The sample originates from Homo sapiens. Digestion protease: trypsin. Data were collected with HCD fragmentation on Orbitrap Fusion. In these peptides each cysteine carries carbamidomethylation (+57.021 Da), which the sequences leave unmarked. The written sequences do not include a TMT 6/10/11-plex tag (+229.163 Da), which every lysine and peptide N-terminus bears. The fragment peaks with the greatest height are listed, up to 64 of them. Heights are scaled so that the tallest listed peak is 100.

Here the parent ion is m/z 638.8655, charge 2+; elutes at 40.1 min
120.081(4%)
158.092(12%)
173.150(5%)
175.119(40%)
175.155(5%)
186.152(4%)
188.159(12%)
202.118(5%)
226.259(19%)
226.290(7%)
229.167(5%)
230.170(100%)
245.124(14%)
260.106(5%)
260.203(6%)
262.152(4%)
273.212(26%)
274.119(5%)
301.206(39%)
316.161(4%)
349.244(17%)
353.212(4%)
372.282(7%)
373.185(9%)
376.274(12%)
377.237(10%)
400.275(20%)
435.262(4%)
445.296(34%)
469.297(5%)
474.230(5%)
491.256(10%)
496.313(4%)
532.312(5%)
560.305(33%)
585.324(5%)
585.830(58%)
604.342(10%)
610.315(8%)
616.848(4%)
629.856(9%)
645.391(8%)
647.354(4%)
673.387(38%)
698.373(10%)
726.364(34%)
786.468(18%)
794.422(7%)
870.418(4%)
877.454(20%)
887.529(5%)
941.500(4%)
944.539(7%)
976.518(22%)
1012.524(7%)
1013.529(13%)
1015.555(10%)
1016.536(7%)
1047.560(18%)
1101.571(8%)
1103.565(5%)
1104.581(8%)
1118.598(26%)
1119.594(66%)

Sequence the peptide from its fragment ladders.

Neutral precursor mass: 1275.716 Da, from m/z 638.8655 at charge 2+.

Series: y; read from: C-terminus; start: water plus a proton (19.018):
y1 175.119: +156.101 = R
y2 262.152: +87.033 = S
y(n) 491.256: +229.104 = a gap consistent with Q + T
y(n) 604.342: +113.086 = L/I
y(n) 877.454: +273.112 = a gap consistent with C(+57.02) + L/I, or S + W
y(n) 976.518: +99.064 = V
Interval from the last y ion to the full peptide (MH+): 300.21 = A with the terminal +229.16

In the b series, reading runs from the N-terminus and begins at a proton (1.007):
b1 301.206: +300.199 = A with the terminal +229.16
b2 400.275: +99.069 = V
b3 560.305: +160.030 = C(+57.02)
b4 673.387: +113.082 = L/I
b5 786.468: +113.081 = L/I
b6 887.529: +101.061 = T
b7 944.539: +57.010 = G
Between the last b ion and the whole peptide (MH+ - H2O): 314.17 = residues not identified by this step

Across the two ladders, b 944.539 to the complement of y 262.152: 71.04 = A

Record: peptide AVCLLTGASR, matched; mass 1275.717 Da, calculated. Caveat: nothing in these steps tells L from I.

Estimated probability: 99%
Peak annotations:
230.170: whole tag
175.119: y1
301.206: b1
673.387: b4
560.305: b3
273.212: a1
976.518: y9
400.275: b2
877.454: y8
786.468: b5
245.124: y2-NH3
158.092: y1-NH3
604.342: y6
491.256: y5
373.185: y4-NH3
629.856: p-H2O++
645.391: a4
944.539: b7
372.282: a2
532.312: a3
887.529: b6
474.230: y5-NH3
316.161: y3-NH3
262.152: y2